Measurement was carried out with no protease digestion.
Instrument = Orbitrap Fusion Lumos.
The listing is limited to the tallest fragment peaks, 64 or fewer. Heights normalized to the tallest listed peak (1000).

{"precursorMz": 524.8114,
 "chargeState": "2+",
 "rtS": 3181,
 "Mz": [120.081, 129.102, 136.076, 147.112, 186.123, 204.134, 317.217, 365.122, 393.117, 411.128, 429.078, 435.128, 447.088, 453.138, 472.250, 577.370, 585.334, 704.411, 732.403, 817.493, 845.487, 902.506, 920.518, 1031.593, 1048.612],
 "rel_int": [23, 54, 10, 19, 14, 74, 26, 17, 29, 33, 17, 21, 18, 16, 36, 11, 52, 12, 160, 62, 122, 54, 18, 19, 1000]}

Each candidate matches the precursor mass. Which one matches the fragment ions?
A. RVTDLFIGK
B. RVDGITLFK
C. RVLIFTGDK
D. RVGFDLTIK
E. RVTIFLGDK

It is A, RVTDLFIGK.

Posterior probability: 99%
Peak labels:
precursor	1048.612
b6	732.403
b7	845.487
y2	204.134
a7	817.493
y1-H2O	129.102
b8	902.506
b5	585.334
b4	472.250
y3	317.217
imm(F)	120.081
y1	147.112
y2-H2O	186.123
a6	704.411
y5	577.370